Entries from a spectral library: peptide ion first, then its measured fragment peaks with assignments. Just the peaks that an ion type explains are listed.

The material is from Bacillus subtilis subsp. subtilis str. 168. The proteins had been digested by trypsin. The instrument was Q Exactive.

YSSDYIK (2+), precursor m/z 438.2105
129.103 31 y1-H2O
130.087 8 y1-NH3
136.076 100 immonium Y
147.113 13 y1
223.108 14 a2
260.198 6 y2
290.097 7 internal SSD
423.266 6 y3
625.322 4 y5
712.351 10 y6
Match probability: 0.99